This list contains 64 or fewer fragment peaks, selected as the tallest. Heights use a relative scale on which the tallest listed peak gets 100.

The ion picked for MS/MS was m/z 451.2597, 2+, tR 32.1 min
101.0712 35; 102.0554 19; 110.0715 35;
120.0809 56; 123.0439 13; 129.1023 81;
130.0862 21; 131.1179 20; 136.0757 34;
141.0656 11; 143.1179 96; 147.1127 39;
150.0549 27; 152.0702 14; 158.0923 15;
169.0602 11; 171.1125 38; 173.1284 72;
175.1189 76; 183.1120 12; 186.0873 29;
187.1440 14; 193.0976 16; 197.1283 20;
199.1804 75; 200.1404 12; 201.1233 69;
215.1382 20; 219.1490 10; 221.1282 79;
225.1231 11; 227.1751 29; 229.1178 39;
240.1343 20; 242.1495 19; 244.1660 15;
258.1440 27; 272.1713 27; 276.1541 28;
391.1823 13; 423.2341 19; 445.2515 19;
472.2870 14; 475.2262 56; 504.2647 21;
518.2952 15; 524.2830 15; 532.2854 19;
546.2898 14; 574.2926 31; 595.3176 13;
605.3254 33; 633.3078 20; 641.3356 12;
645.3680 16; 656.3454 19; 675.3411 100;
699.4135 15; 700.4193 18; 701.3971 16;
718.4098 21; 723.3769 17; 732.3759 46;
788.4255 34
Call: LLTVGQDR 99%
Mods: none
Intensity explained: 26%
Protein: LD41958p (Wdfy2, Q9VKW1)
Taxon: Drosophila melanogaster
Fragment matches: 101.07 = imm Q | 158.09 = y1-NH3 | 175.12 = y1 | 199.18 = a2 | 227.18 = b2 | 240.13 = internal-TVG-H2O | 258.14 = internal-TVG | 475.23 = y4 | 574.29 = y5 | 675.34 = y6 | 788.43 = y7

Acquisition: Species: Drosophila melanogaster. Digestion: trypsin. Mass spectrometer Q Exactive, fragmentation HCD.